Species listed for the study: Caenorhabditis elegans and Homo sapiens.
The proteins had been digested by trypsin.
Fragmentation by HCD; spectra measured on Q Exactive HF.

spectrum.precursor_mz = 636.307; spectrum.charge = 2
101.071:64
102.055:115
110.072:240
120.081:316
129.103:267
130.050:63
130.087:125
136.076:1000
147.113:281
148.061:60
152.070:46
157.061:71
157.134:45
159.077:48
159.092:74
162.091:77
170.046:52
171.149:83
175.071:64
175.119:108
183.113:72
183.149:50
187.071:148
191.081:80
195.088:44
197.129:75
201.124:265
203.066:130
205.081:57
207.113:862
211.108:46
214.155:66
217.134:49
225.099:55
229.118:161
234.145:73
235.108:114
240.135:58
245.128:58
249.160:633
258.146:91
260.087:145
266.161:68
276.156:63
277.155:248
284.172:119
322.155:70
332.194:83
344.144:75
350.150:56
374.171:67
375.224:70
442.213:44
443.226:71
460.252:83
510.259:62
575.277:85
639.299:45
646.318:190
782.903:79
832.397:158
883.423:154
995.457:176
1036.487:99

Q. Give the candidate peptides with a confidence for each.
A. YLYWADQGQK [99%]

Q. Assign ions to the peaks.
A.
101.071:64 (imm(Q))
102.055:115 (unknown)
110.072:240 (unknown)
120.081:316 (unknown)
129.103:267 (y1-18)
130.050:63 (unknown)
130.087:125 (y1-17)
136.076:1000 (imm(Y))
147.113:281 (y1)
148.061:60 (unknown)
152.070:46 (unknown)
157.061:71 (unknown)
157.134:45 (unknown)
159.077:48 (unknown)
159.092:74 (imm(W))
162.091:77 (unknown)
170.046:52 (unknown)
171.149:83 (unknown)
175.071:64 (unknown)
175.119:108 (unknown)
183.113:72 (unknown)
183.149:50 (unknown)
187.071:148 (unknown)
191.081:80 (unknown)
195.088:44 (unknown)
197.129:75 (unknown)
201.124:265 (unknown)
203.066:130 (unknown)
205.081:57 (unknown)
207.113:862 (unknown)
211.108:46 (unknown)
214.155:66 (unknown)
217.134:49 (unknown)
225.099:55 (unknown)
229.118:161 (unknown)
234.145:73 (unknown)
235.108:114 (unknown)
240.135:58 (unknown)
245.128:58 (unknown)
249.160:633 (a2)
258.146:91 (y2-17)
260.087:145 (unknown)
266.161:68 (unknown)
276.156:63 (unknown)
277.155:248 (b2)
284.172:119 (unknown)
322.155:70 (unknown)
332.194:83 (y3)
344.144:75 (unknown)
350.150:56 (unknown)
374.171:67 (unknown)
375.224:70 (unknown)
442.213:44 (unknown)
443.226:71 (y4-17)
460.252:83 (y4)
510.259:62 (unknown)
575.277:85 (y5)
639.299:45 (unknown)
646.318:190 (y6)
782.903:79 (unknown)
832.397:158 (y7)
883.423:154 (unknown)
995.457:176 (y8)
1036.487:99 (unknown)

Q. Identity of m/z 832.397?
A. m/z 832.397 is due to y7, that is, the last 7 residues (WADQGQK), charge 1+.

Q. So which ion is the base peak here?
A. That's imm(Y) at m/z 136.076, in other words the immonium ion of tyrosine.

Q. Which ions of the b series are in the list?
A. b2.

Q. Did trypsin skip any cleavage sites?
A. None present.